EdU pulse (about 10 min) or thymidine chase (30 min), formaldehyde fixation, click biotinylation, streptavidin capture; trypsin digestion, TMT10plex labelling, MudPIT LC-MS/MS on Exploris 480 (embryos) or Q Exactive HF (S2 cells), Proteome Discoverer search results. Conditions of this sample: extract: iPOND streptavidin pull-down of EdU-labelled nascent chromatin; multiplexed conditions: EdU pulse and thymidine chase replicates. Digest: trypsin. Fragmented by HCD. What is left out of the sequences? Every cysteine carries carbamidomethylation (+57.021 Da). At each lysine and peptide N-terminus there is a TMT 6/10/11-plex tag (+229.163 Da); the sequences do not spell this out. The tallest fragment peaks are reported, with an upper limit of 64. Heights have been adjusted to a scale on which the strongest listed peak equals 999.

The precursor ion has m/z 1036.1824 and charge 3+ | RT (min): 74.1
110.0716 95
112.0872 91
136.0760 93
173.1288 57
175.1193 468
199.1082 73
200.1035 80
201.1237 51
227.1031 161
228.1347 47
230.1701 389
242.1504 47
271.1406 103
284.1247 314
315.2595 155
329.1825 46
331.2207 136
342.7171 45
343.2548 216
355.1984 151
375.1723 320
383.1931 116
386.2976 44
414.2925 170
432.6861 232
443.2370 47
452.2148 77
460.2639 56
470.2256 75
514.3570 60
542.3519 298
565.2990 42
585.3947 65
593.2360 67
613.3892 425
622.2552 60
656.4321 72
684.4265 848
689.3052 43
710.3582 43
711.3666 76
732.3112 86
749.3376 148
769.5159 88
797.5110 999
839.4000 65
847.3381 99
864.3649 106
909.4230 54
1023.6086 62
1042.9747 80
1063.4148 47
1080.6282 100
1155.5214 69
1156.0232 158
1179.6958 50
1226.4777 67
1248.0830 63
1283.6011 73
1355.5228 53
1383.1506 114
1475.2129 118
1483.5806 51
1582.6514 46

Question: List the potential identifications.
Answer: LAQAALPEGVSLQVQEYTDDCEERR [confident]

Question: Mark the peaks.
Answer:
175.1193 → y1
331.2207 → y2
460.2639 → y3
749.3376 → y5
375.1723 → y5^2
864.3649 → y6
432.6861 → y6^2
622.2552 → y9^2
1155.5214 → y19^2
343.2548 → b1
414.2925 → b2
542.3519 → b3
613.3892 → b4
684.4265 → b5
797.5110 → b6
1023.6086 → b8
1080.6282 → b9
1179.6958 → b10
443.2370 → y3-NH3
732.3112 → y5-NH3
847.3381 → y6-NH3
1063.4148 → y8-NH3
1226.4777 → y9-NH3
1355.5228 → y10-NH3
1483.5806 → y11-NH3
1582.6514 → y12-NH3
315.2595 → a1
386.2976 → a2
514.3570 → a3
585.3947 → a4
656.4321 → a5
769.5159 → a6
173.1288 → internal SL-CO
199.1082 → internal PE-CO
200.1035 → internal AQ
201.1237 → internal SL
227.1031 → internal PE
228.1347 → internal QV
242.1504 → internal LQ
271.1406 → internal AQA
284.1247 → internal PEG
329.1825 → internal SLQ
383.1931 → internal PEGV
470.2256 → internal PEGVS
112.0872 → immonium R-NH3
136.0760 → immonium Y
230.1701 → cleaved tag
1156.0232 → y19^2 iso1

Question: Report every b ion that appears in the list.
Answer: b1, b2, b3, b4, b5, b6, b8, b9 and b10.

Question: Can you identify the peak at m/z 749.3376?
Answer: The ion y5 gives the peak at m/z 749.3376; it corresponds to the last 5 residues (CEERR), charge 1+.